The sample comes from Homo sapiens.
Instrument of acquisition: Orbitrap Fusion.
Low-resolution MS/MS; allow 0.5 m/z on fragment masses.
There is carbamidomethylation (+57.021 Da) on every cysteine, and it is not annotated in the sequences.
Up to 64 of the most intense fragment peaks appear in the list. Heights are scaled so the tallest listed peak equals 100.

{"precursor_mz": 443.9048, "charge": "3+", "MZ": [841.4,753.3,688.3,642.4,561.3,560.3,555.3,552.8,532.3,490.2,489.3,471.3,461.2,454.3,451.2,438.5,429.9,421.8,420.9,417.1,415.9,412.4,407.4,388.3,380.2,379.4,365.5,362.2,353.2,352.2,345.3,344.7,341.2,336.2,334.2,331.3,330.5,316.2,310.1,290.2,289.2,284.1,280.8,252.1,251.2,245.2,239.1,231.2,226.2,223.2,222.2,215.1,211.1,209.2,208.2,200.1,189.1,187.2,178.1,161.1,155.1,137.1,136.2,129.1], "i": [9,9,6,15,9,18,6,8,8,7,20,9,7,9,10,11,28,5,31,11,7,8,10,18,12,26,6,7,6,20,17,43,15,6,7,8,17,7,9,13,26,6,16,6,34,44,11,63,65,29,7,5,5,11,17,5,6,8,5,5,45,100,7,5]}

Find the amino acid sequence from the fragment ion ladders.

With a charge of 3+, the precursor at m/z 443.9048 amounts to 1328.693 Da as a neutral molecule.

Starting from water plus a proton (19.018), the y series reads from the C-terminus:
y 155.1: +136.1 = an open gap
y 226.2: +71.1 = A
y 341.2: +115.0 = D
y 454.3: +113.1 = L/I
y 555.3: +101.0 = T
y 642.4: +87.1 = S
y 841.4: +199.0 = a gap that may be A + K/Q (this step gives no order)
From the last y ion to the intact peptide (MH+): 488.3 = an open gap

b series (read from the N-terminus; start 1.007, a proton):
b2 251.2: +250.2 = a gap that may be H + L/I, or S + Y (this step gives no order)
b3 352.2: +101.0 = T
b4 489.3: +137.1 = H
b5 560.3: +71.0 = A
b6 688.3: +128.0 = K/Q

Partial sequence: [250.2 Da]THA(K/Q)STLDA[136.1 Da]. Read L as L or I.

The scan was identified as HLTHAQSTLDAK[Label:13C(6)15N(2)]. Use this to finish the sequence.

- HL: calculated 250.143, observed 250.2
- K[Label:13C(6)15N(2)]: calculated 136.109, observed 136.1
The peptide's calculated mass is 1328.693 Da.

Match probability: 99%
Peak annotations: 137.1 y1-H2O, 155.1 y1, 208.2 y2-H2O, 223.2 a2, 226.2 y2, 245.2 b4++, 251.2 b2, 280.8 b5++, 334.2 b3-H2O, 341.2 y3, 344.7 b6++, 352.2 b3, 353.2 b3 isotope, 379.4 b7-H2O++, 388.3 b7++, 412.4 y8-H2O++, 429.9 b8-H2O++, 454.3 y4, 461.2 a4, 471.3 b4-H2O, 489.3 b4, 490.2 b4 isotope, 552.8 b10++, 555.3 y5, 560.3 b5, 561.3 b5 isotope, 642.4 y6, 688.3 b6, 753.3 y7-NH3, 841.4 y8